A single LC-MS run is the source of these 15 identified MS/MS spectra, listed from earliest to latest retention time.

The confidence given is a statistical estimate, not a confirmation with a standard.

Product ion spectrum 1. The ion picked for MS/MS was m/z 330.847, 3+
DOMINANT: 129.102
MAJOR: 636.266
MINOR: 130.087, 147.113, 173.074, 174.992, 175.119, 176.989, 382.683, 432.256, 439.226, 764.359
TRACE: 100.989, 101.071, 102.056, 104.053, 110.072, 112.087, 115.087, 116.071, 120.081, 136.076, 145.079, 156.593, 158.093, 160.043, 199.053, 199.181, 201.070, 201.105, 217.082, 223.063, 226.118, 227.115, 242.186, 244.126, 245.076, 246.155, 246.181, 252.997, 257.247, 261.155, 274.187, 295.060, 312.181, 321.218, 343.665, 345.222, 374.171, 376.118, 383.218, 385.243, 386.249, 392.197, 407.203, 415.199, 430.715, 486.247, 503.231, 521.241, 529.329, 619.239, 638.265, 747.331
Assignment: ILKDEMNK
Certainty: 99%
Explained intensity: 50% | Bonds covered: 7 of 7 | Protein: Outer dense fiber protein 2 (ODF2, Q5BJF6) | Organism: Homo sapiens | Observed mass: 989.519 Da | Residues the ladder does not order: none
Fragment ions: y1 +K at 147.11; y2 +N at 261.16; y3 +M at 392.20; y4 +E at 521.24; y5 +D at 636.27; y6 +K at 764.36; y6++ at 382.68; y7++ +L at 439.23; y1-H2O at 129.10; y1-NH3 at 130.09; y2-NH3 at 244.13; y4-H2O at 503.23; y5-NH3 at 619.24; y6-NH3 at 747.33; y6-NH3++ at 374.17; y7-NH3++ at 430.72; a2 at 199.18; internal DEM at 376.12; E immonium at 102.06; M immonium at 104.05

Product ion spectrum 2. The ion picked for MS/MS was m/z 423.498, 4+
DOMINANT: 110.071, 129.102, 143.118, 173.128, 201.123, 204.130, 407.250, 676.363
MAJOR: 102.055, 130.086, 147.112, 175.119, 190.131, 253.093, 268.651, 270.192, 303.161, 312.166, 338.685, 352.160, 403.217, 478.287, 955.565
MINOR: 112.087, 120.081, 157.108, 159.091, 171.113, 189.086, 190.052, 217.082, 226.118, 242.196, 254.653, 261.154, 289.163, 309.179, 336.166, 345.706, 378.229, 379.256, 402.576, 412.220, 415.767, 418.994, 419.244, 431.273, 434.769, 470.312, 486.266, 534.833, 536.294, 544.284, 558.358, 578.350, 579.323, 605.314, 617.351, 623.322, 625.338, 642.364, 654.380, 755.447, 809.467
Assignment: RIHESLSLLRPQNK
Certainty: 99%
Explained intensity: 65% | Bonds covered: 11 of 13 | Observed mass: 1689.963 Da | Residues the ladder does not order: R1-I2, P11-Q12
Fragment ions: y1 +K at 147.11; y2 +N at 261.15; y4 +PQ at 486.27; y5 +R at 642.36; y6 +L at 755.45; y6++ at 378.23; y7++ +L at 434.77; y8 +S at 955.57; y8++ at 478.29; y9++ +L at 534.83; y10++ +S at 578.35; b2 +RI at 270.19; b3 +H at 407.25; b3++ at 204.13; b4 +E at 536.29; b4++ at 268.65; b5 +S at 623.32; b5++ at 312.17; b7++ +LS at 412.22; b10+++ +LLR at 402.58; y1-H2O at 129.10; y1-NH3 at 130.09; y5-NH3 at 625.34; b5-H2O at 605.31; b5-H2O++ at 303.16; b7-H2O++ at 403.22; a2 at 242.20; a3 at 379.26; precursor-H2O++++ at 418.99; precursor-NH3++++ at 419.24; internal SL-CO at 173.13; internal ES-CO at 189.09; internal SL at 201.12; internal ES at 217.08; internal PQ at 226.12; E immonium at 102.06; H immonium at 110.07; R-NH3 immonium at 112.09

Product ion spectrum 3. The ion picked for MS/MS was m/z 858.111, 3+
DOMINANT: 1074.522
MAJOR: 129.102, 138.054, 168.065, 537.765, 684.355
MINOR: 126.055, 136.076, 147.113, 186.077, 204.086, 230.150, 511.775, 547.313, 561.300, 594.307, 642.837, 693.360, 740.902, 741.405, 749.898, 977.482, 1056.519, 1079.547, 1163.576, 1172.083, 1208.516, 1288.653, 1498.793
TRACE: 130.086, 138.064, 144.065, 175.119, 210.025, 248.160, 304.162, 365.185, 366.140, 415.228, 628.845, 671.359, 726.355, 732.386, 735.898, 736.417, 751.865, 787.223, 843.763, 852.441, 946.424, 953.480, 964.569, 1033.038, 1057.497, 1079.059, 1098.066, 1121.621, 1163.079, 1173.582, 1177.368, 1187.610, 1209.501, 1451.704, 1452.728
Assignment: TKGQPREPQVYTLPPSREEMTK
Certainty: 99%
Explained intensity: 67% | Bonds covered: 11 of 21 | Observed mass: 2571.311 Da | Residues the ladder does not order: T1-K2, G3-Q4, P5-Q9, P15-E18, E19-M20
Fragment ions: y1 +K at 147.11; y2 +T at 248.16; y8 at 977.48; y9 +P at 1074.52; y9++ at 537.77; y10 +L at 1187.61; y10++ at 594.31; y11 +T at 1288.65; y12 +Y at 1451.70; y12++ at 726.36; y18++ at 1079.55; y20++ +GQ at 1172.08; b2 +TK at 230.15; b4 +GQ at 415.23; b9++ at 511.78; b10 +V at 1121.62; b10++ at 561.30; b11++ +Y at 642.84; b12++ +T at 693.36; b13 +L at 1498.79; b13++ at 749.90; b18++ at 1033.04; b20++ +EM at 1163.08; y1-H2O at 129.10; y1-NH3 at 130.09; y9-H2O at 1056.52; y9-NH3 at 1057.50; y20-NH3++ at 1163.58; b12-H2O++ at 684.36; b13-H2O++ at 740.90; b13-NH3++ at 741.41; precursor-NH3+++ at 852.44; Y immonium at 136.08

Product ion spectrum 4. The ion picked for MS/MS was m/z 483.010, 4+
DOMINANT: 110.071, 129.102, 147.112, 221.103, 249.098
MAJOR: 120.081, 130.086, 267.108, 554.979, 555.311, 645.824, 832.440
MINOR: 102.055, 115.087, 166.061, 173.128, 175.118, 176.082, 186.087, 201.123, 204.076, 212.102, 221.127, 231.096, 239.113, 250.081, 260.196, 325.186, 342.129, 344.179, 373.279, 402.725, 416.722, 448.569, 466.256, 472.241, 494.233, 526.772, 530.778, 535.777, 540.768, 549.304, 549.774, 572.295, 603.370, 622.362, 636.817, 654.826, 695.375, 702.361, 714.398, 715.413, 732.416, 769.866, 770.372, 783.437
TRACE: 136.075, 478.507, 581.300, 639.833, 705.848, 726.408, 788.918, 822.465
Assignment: EHPNLVRDHVETELLK
Certainty: 99%
Explained intensity: 58% | Bonds covered: 9 of 15 | Protein: Tektin-4 (TEKT4, Q8WW24) | Organism: Homo sapiens | Observed mass: 1928.011 Da | Residues the ladder does not order: E1-H2, L5-H9, T12-E13
Fragment ions: y1 +K at 147.11; y2 +L at 260.20; y3 +L at 373.28; y5 +TE at 603.37; y6 +E at 732.42; y12++ at 726.41; y13++ +N at 783.44; y14+++ +P at 554.98; b2 +EH at 267.11; b9++ at 549.77; y1-H2O at 129.10; y1-NH3 at 130.09; y6-H2O at 714.40; b2-H2O at 249.10; b8-H2O++ at 472.24; b9-H2O++ at 540.77; b11-H2O++ at 654.83; b13-H2O++ at 769.87; a1 at 102.06; a2 at 239.11; precursor-H2O++++ at 478.51; internal PN at 212.10; internal ET at 231.10; internal PNL at 325.19; internal TEL at 344.18; H immonium at 110.07; y14+++ iso1 at 555.31; b13-H2O++ iso1 at 770.37

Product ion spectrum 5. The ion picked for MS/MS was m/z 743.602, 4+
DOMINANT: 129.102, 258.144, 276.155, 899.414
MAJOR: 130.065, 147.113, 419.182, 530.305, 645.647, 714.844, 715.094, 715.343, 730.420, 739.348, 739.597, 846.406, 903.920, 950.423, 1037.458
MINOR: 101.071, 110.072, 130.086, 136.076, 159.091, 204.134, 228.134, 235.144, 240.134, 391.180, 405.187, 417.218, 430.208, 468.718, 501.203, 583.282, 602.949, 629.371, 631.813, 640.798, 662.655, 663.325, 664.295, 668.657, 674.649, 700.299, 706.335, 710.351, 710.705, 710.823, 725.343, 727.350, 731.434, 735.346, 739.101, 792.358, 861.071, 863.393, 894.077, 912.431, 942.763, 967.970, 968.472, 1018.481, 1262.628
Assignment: DNRDAQHVLERDLEDKSSAQC[Carbamidomethyl]IDEK
Certainty: 99%
Explained intensity: 72% | Bonds covered: 16 of 24 | Protein: Tektin-5 (TEKT5, Q96M29) | Organism: Homo sapiens | Observed mass: 2970.379 Da | Residues the ladder does not order: N2-D4, A5-Q6, L9-D12, L13-E14, C21-I22
Fragment ions: y1 +K at 147.11; y2 +E at 276.16; y3 +D at 391.18; y5 +C[Carbamidomethyl]I at 664.30; y6 +Q at 792.36; y7 +A at 863.39; y8 +S at 950.42; y9 +S at 1037.46; y10++ +K at 583.28; y11++ +D at 640.80; y17++ at 1018.48; y24++++ at 714.84; b4 at 501.20; b6 +AQ at 700.30; b7++ +H at 419.18; b8++ +V at 468.72; b12++ at 725.34; b14++ +LE at 846.41; b15++ +D at 903.92; b15+++ at 602.95; b16++ +K at 967.97; b16+++ at 645.65; b19+++ +SSA at 727.35; b22+++ +QC[Carbamidomethyl]I at 861.07; b23+++ +D at 899.41; y1-H2O at 129.10; y1-NH3 at 130.09; y2-H2O at 258.14; precursor-H2O++++ at 739.10; precursor-NH3++++ at 739.35; Q immonium at 101.07; H immonium at 110.07; y24++++ iso1 at 715.09; y24++++ iso2 at 715.34; precursor-NH3++++ iso1 at 739.60; b16++ iso1 at 968.47

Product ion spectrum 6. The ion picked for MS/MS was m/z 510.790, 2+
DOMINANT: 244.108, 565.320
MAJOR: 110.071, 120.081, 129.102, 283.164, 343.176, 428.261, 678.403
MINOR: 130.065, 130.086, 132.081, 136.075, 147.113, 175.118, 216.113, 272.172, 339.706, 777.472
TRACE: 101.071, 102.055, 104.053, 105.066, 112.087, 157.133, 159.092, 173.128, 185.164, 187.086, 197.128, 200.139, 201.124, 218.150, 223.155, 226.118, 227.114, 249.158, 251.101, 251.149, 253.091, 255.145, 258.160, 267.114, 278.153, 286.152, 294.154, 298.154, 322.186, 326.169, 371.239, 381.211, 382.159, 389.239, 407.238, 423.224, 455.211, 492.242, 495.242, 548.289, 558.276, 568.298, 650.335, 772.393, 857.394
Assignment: GWVLHGVPR
Certainty: 99%
Explained intensity: 63% | Bonds covered: 7 of 8 | Protein: Adenylate kinase 8 (AK8, Q96MA6) | Organism: Homo sapiens | Observed mass: 1019.565 Da | Residues the ladder does not order: G1-W2
Fragment ions: y1 +R at 175.12; y2 +P at 272.17; y3 +V at 371.24; y4 +G at 428.26; y5 +H at 565.32; y5++ at 283.16; y6 +L at 678.40; y6++ at 339.71; y7 +V at 777.47; y7++ at 389.24; b2 +GW at 244.11; b3 +V at 343.18; b6 +LHG at 650.34; y2-NH3 at 255.15; y5-NH3 at 548.29; a2 at 216.11; internal VP at 197.13; internal LH-CO at 223.16; internal LH at 251.15; internal WV-CO at 258.16; internal WV at 286.15; internal HGV at 294.15; internal VLHG at 407.24; H immonium at 110.07; R-NH3 immonium at 112.09; W immonium at 159.09

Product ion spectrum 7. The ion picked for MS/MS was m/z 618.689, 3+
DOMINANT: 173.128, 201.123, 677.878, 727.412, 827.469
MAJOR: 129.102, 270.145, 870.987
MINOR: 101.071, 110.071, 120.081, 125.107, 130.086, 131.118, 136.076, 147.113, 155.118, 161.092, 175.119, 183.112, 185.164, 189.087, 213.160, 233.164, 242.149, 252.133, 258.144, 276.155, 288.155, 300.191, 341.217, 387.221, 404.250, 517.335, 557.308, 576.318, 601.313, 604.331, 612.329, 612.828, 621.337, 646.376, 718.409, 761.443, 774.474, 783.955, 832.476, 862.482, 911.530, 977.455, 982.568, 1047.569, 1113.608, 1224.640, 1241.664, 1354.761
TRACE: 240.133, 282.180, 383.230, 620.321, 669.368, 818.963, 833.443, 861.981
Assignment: LSSLVIQMAHKEIKEK
Certainty: 99%
Explained intensity: 80% | Bonds covered: 15 of 15 | Protein: A-kinase anchor protein 4 (AKAP4, Q5JQC9) | Organism: Homo sapiens | Observed mass: 1853.045 Da | Residues the ladder does not order: none
Fragment ions: y1 +K at 147.11; y2 +E at 276.16; y3 +K at 404.25; y4 +I at 517.34; y5 +E at 646.38; y6 +K at 774.47; y7 +H at 911.53; y8 +A at 982.57; y9 +M at 1113.61; y9++ at 557.31; y10 +Q at 1241.66; y10++ at 621.34; y11 +I at 1354.76; y11++ at 677.88; y12++ +V at 727.41; y13++ +L at 783.96; y14++ +S at 827.47; y15++ +S at 870.99; b2 +LS at 201.12; b3 +S at 288.16; b12++ at 669.37; y1-H2O at 129.10; y1-NH3 at 130.09; y2-H2O at 258.14; y3-NH3 at 387.22; y10-NH3 at 1224.64; y10-H2O++ at 612.33; y10-NH3++ at 612.83; y12-H2O++ at 718.41; y14-NH3++ at 818.96; y15-H2O++ at 861.98; y15-NH3++ at 862.48; b2-H2O at 183.11; b3-H2O at 270.15; b4-H2O at 383.23; a2 at 173.13; internal LV-CO at 185.16; internal LV at 213.16; internal IQ at 242.15; internal SLV-H2O at 282.18; internal SLV at 300.19; internal VIQ at 341.22; Q immonium at 101.07; H immonium at 110.07

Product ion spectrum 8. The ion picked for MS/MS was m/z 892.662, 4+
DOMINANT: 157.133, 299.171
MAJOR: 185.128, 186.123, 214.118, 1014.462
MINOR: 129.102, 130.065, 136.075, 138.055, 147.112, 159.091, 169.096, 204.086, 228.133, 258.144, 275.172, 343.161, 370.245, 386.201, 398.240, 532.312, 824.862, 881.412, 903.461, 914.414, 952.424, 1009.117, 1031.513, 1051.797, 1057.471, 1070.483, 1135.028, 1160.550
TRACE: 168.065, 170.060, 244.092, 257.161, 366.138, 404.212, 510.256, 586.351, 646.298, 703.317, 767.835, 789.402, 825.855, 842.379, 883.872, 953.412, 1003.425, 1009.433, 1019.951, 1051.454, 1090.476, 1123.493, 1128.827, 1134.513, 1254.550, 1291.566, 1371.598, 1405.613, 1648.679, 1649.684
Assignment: ALNVEWDTDQQKTNYINENMEQNEQKEQK
Certainty: 99%
Explained intensity: 73% | Bonds covered: 21 of 28 | Protein: Leucine-rich repeat-containing protein 37B (LRRC37B, Q96QE4) | Organism: Homo sapiens | Observed mass: 3566.619 Da | Residues the ladder does not order: A1-L2, D7-Q11, N14-Y15, E24-Q25
Fragment ions: y1 +K at 147.11; y2 +Q at 275.17; y3 +E at 404.21; y4 +K at 532.31; y6 +EQ at 789.40; y7 +N at 903.46; y8 +Q at 1031.51; y9 +E at 1160.55; y10++ +M at 646.30; y11 +N at 1405.61; y11++ at 703.32; y12++ +E at 767.84; y13++ +N at 824.86; y14++ +I at 881.41; y16++ +NY at 1019.95; y17++ +T at 1070.48; y18++ +K at 1134.51; y23+++ at 952.42; y24+++ +W at 1014.46; y25+++ +E at 1057.47; y26+++ +V at 1090.48; b2 +AL at 185.13; b3 +N at 299.17; b4 +V at 398.24; y1-H2O at 129.10; y2-H2O at 257.16; y2-NH3 at 258.14; y3-H2O at 386.20; b5-NH3 at 510.26; a2 at 157.13; a4 at 370.25; internal NV-CO at 186.12; internal NV at 214.12; internal LN at 228.13; internal DQ at 244.09; internal NVE at 343.16; Y immonium at 136.08; W immonium at 159.09

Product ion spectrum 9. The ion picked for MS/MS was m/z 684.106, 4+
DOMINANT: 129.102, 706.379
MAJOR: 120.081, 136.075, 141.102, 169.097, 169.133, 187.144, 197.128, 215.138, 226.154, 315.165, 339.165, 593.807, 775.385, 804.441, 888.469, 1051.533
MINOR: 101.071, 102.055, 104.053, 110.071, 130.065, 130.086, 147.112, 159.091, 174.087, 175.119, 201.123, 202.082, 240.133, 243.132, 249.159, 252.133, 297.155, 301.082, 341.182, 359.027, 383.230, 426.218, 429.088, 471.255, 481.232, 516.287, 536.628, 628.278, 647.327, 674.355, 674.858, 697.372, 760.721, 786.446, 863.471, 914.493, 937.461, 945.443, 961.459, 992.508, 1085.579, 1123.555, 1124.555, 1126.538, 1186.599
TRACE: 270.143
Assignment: APATLLEEWDPVPKPKPHVSDHNR
Certainty: 90%
Explained intensity: 37% | Bonds covered: 11 of 23 | Protein: Sperm microtubule associated protein 2 (SPMAP2, Q9P2T0) | Organism: Homo sapiens | Observed mass: 2732.395 Da | Residues the ladder does not order: A1-P2, L6-D10, P11-V12, P13-K14, P15-K16, P17-V19, S20-D21, H22-N23
Fragment ions: y1 +R at 175.12; y3 +HN at 426.22; y5 +SD at 628.28; y8 +PHV at 961.46; y8++ at 481.23; y10 +PK at 1186.60; y10++ at 593.81; y12++ +PK at 706.38; y12+++ at 471.26; y14++ +PV at 804.44; y14+++ at 536.63; y19+++ at 760.72; b2 +AP at 169.10; b3 +A at 240.13; b4 +T at 341.18; b10 at 1126.54; y12-H2O++ at 697.37; a2 at 141.10; internal PAT-H2O at 252.13; internal PAT at 270.14; internal PATL at 383.23; E immonium at 102.06; H immonium at 110.07; W immonium at 159.09

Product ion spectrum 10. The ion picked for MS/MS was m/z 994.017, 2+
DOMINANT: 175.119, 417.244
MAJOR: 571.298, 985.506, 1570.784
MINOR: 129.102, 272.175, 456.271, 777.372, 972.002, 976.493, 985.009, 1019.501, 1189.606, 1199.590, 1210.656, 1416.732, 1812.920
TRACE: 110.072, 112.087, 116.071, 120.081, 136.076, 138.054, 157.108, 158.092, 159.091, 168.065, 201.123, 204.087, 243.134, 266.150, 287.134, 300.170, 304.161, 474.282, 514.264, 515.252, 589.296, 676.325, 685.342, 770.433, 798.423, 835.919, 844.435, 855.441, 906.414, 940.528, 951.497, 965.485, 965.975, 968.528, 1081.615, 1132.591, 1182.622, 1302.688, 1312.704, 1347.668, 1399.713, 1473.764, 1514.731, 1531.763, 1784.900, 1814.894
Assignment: WLRDNLGIIETSGDIER
Certainty: 99%
Explained intensity: 81% | Bonds covered: 14 of 16 | Protein: Glycerol kinase 2 (GK2, Q14410) | Organism: Homo sapiens | Observed mass: 1986.019 Da | Residues the ladder does not order: W1-L2, G13-D14
Fragment ions: y1 +R at 175.12; y2 +E at 304.16; y3 +I at 417.24; y5 +GD at 589.30; y6 +S at 676.33; y7 +T at 777.37; y8 +E at 906.41; y9 +I at 1019.50; y10 +I at 1132.59; y11 +G at 1189.61; y12 +L at 1302.69; y13 +N at 1416.73; y14 +D at 1531.76; y15++ +R at 844.44; b2 +WL at 300.17; b3 +R at 456.27; b4 +D at 571.30; b5 +N at 685.34; b6 +L at 798.42; b7 +G at 855.44; b8 +I at 968.53; b9 +I at 1081.62; b10 +E at 1210.66; b14 at 1570.78; b16 +IE at 1812.92; y1-H2O at 157.11; y1-NH3 at 158.09; y2-NH3 at 287.13; y4-H2O at 514.26; y13-NH3 at 1399.71; y14-NH3 at 1514.73; y15-NH3++ at 835.92; b8-NH3 at 951.50; a2 at 272.18; a6 at 770.43; precursor-H2O++ at 985.01; precursor-NH3++ at 985.51; internal IE at 243.13; R-NH3 immonium at 112.09; W immonium at 159.09

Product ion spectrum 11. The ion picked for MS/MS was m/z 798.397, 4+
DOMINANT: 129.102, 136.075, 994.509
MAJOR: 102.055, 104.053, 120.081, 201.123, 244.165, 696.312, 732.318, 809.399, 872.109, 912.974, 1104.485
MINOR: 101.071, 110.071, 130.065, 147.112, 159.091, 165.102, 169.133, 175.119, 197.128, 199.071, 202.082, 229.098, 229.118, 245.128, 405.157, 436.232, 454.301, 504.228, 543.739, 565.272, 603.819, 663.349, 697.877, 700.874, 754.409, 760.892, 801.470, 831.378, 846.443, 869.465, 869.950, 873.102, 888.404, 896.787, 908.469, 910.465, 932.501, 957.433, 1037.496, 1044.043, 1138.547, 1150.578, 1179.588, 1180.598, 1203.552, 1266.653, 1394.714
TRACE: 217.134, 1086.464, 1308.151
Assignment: VPFC[Carbamidomethyl]PMVGSEVYSTEIKKTEVLMENFR
Certainty: 90%
Could also be: PVFC[Carbamidomethyl]PMVGSEVYSTEIKKTEVLMENFR [10%]
Explained intensity: 66% | Bonds covered: 20 of 26 | Protein: RuvB-like 1 (RUVBL1, Q9Y265) | Organism: Homo sapiens | Observed mass: 3189.559 Da | Residues the ladder does not order: V1-P2, F3-C4, P5-M6, S9-E10, T14-E15, N25-F26
Fragment ions (top candidate): y1 +R at 175.12; y3 +NF at 436.23; y4 +E at 565.27; y5 +M at 696.31; y6 +L at 809.40; y7 +V at 908.47; y8 +E at 1037.50; y9 +T at 1138.55; y10 +K at 1266.65; y11++ +K at 697.88; y12++ +I at 754.41; y14++ +TE at 869.47; y15++ +S at 912.97; y16++ +Y at 994.51; y16+++ at 663.35; y17++ +V at 1044.04; y20++ +GSE at 1180.60; b2 +VP at 197.13; b4 +FC[Carbamidomethyl] at 504.23; b6 +PM at 732.32; b7 +V at 831.38; b8 +G at 888.40; b10 +SE at 1104.49; b11 +V at 1203.55; b9-H2O at 957.43; b10-H2O at 1086.46; a2 at 169.13; internal EV-CO at 201.12; internal PF-CO at 217.13; internal PM at 229.10; internal EV at 229.12; internal PF at 245.13; internal PFC[Carbamidomethyl] at 405.16; E immonium at 102.06; M immonium at 104.05; F immonium at 120.08; Y immonium at 136.08

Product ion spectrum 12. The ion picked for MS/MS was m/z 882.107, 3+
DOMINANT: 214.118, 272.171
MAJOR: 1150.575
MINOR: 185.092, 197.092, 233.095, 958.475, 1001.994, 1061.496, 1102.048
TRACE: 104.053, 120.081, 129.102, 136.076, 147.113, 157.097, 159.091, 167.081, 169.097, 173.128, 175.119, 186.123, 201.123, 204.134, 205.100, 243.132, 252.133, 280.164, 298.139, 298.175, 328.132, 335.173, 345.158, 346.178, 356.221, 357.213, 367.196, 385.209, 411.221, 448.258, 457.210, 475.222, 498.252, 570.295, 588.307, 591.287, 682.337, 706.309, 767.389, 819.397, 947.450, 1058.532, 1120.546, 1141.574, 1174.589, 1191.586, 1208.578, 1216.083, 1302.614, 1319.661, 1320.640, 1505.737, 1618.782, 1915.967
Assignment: VNMPSLSPAELWQATNRWDLMGK
Certainty: 99%
Explained intensity: 64% | Bonds covered: 14 of 22 | Protein: Probable proline--tRNA ligase, mitochondrial (PARS2, Q7L3T8) | Organism: Homo sapiens | Observed mass: 2643.299 Da | Residues the ladder does not order: V1-N2, P8-L11, T15-D19
Fragment ions: y1 +K at 147.11; y2 +G at 204.13; y3 +M at 335.17; y4 +L at 448.26; y9 at 1120.55; y10 +A at 1191.59; y11 +Q at 1319.66; y12 +W at 1505.74; y16++ at 958.48; y17++ +S at 1001.99; y18++ +L at 1058.53; y19++ +S at 1102.05; y20++ +P at 1150.58; y20+++ at 767.39; y21++ +M at 1216.08; b2 +VN at 214.12; b3 +M at 345.16; y1-H2O at 129.10; y11-NH3 at 1302.61; y20-H2O++ at 1141.57; b2-NH3 at 197.09; b3-NH3 at 328.13; a2 at 186.12; internal PS-CO at 157.10; internal PS-H2O at 167.08; internal PA at 169.10; internal SL-CO at 173.13; internal PS at 185.09; internal SL at 201.12; internal EL at 243.13; internal PSL-H2O at 280.16; internal PAE at 298.14; internal PSL at 298.18; internal PSLS at 385.21; internal PAEL at 411.22; M immonium at 104.05; W immonium at 159.09

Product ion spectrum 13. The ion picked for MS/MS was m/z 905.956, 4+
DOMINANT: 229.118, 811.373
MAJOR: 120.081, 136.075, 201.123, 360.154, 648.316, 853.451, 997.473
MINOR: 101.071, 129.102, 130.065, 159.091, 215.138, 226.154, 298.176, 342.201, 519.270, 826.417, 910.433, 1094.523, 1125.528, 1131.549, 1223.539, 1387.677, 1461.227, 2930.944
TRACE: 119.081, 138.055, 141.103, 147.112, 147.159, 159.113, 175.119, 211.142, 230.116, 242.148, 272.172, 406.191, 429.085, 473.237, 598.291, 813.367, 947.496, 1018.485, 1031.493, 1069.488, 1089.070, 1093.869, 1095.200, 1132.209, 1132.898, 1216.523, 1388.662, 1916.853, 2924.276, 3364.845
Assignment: VELTQEFPKEGWVEQDPKEILQSVYEC[Carbamidomethyl]IAR
Certainty: 90%
Explained intensity: 68% | Bonds covered: 12 of 29 | Protein: Glycerol kinase 2 (GK2, Q14410) | Organism: Homo sapiens | Observed mass: 3619.795 Da | Residues the ladder does not order: V1-E2, T4-E6, P8-D16, P17-L21, C27-A29
Fragment ions: y1 +R at 175.12; y4 +C[Carbamidomethyl]IA at 519.27; y5 +E at 648.32; y6 +Y at 811.37; y6++ at 406.19; y7 +V at 910.43; y8 +S at 997.47; y9 +Q at 1125.53; y14++ at 853.45; y23++ at 1387.68; y24++ +F at 1461.23; y27+++ +TQE at 1093.87; y28+++ +L at 1131.55; b2 +VE at 229.12; b3 +L at 342.20; a2 at 201.12; internal LT at 215.14; internal PK at 226.15; internal LQ at 242.15; Q immonium at 101.07; F immonium at 120.08; Y immonium at 136.08; W immonium at 159.09

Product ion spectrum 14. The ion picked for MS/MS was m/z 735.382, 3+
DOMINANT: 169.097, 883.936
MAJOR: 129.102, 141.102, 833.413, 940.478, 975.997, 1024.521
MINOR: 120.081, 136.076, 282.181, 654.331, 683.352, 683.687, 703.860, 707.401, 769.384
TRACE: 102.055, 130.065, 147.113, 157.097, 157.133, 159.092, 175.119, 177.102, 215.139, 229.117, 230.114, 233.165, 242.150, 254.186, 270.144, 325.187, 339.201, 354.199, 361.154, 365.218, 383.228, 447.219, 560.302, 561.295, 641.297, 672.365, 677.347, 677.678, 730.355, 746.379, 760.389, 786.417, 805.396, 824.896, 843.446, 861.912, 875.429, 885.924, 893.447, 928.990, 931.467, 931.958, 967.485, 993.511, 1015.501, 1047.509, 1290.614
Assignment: GVPAITQMVGELWDRFQTR
Certainty: 99%
Explained intensity: 84% | Bonds covered: 11 of 18 | Protein: Protein SPMIP7 (SPMIP7, A4D263) | Organism: Homo sapiens | Observed mass: 2203.124 Da | Residues the ladder does not order: G1-V2, G10-E11, L12-D14, R15-T18
Fragment ions: y1 +R at 175.12; y5 at 707.40; y5++ at 354.20; y8++ +LWD at 561.30; y10++ +GE at 654.33; y11++ +V at 703.86; y12++ +M at 769.38; y13++ +Q at 833.41; y14++ +T at 883.94; y15++ +I at 940.48; y16++ +A at 976.00; y17++ +P at 1024.52; y17+++ at 683.35; b2 +GV at 157.10; b4 +PA at 325.19; y6-NH3 at 805.40; y10-NH3 at 1290.61; y13-NH3++ at 824.90; y14-NH3++ at 875.43; y15-H2O++ at 931.47; y15-NH3++ at 931.96; y16-NH3++ at 967.49; a2 at 129.10; internal PA-CO at 141.10; internal PA at 169.10; internal IT at 215.14; internal TQ at 230.11; internal PAI at 282.18; internal TQM at 361.15; internal PAIT at 383.23; E immonium at 102.06; F immonium at 120.08; W immonium at 159.09; y17+++ iso1 at 683.69

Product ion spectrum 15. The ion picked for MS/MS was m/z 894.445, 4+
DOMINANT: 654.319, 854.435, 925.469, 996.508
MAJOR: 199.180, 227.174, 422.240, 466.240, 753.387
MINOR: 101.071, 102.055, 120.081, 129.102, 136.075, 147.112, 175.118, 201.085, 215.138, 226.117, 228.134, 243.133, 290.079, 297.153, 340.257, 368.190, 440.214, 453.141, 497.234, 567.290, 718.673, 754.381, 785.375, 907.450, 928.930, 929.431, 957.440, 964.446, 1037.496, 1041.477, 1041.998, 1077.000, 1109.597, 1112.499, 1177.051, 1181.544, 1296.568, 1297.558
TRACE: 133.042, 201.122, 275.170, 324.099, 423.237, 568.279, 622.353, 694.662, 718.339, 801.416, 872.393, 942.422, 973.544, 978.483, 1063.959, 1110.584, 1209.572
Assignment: IILEDENDAMADADRLAGPAAAELLAATVSTGFSR
Certainty: 90%
Explained intensity: 66% | Bonds covered: 15 of 34 | Protein: Protein MENT (MENT, Q9BUN1) | Organism: Homo sapiens | Observed mass: 3573.751 Da | Residues the ladder does not order: E4-A17, P19-A21, A22-E23, G32-S34
Fragment ions: y1 +R at 175.12; y4 +GFS at 466.24; y5 +T at 567.29; y6 +S at 654.32; y7 +V at 753.39; y8 +T at 854.44; y9 +A at 925.47; y10 +A at 996.51; y11 +L at 1109.60; b2 +II at 227.17; b3 +L at 340.26; b17++ at 928.93; b18++ +G at 957.44; b21++ +PAA at 1077.00; b23++ +AE at 1177.05; y7-H2O++ at 368.19; y9-H2O at 907.45; a2 at 199.18; internal AE at 201.09; internal TV at 201.12; internal LE-CO at 215.14; internal AGP at 226.12; internal LE at 243.13; internal AGPA at 297.15; internal PAAAE at 440.21; E immonium at 102.06; F immonium at 120.08; b17++ iso1 at 929.43

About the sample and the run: The sample derives from Homo sapiens. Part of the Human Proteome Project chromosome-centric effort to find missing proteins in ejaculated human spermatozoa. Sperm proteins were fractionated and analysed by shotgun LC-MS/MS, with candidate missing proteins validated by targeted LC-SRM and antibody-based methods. Experimental condition: material: ejaculated spermatozoa. The protein sample was treated with trypsin for digestion. Ions fragmented via HCD.